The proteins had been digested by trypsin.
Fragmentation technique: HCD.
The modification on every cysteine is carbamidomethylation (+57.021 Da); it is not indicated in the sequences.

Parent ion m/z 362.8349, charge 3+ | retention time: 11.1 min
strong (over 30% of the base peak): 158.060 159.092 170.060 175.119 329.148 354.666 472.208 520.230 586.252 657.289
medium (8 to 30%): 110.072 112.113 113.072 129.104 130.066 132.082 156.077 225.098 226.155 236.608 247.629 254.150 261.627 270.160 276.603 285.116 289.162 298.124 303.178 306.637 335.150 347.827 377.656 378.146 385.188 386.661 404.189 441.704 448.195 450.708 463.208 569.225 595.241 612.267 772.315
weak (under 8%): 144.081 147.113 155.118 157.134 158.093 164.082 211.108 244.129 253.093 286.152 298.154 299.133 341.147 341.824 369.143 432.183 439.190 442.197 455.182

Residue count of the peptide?
Number of residues: 8.

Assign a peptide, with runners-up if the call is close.
WKN[+0.9840]HGCQR
Certainty: high
Other contenders: none close

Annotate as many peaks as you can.
175.119: y1+ +R, 303.178: y2+ +Q, 463.208: y3+ +C, 520.230: y4+ +G, 657.289: y5+ +H, 329.148: y5++, 772.315: y6+ +N[+0.9840], 386.661: y6++, 450.708: y7++ +K, 158.093: b2++ +WK, 286.152: y2-NH3+, 378.146: y6-NH3++, 442.197: y7-NH3++, 298.154: b2-NH3+, 110.072: immonium H, 159.092: immonium W

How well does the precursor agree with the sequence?
We calculate m/z 362.8348, so the error is +0.3 ppm.

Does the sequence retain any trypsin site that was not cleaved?
Number missed: 1, directly after K2.

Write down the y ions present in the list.
y1, y2, y3, y4, y5, y6 and y7.

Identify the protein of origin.
Protein-glutamine gamma-glutamyltransferase 2 (TGM2, P21980), residues 264 to 271.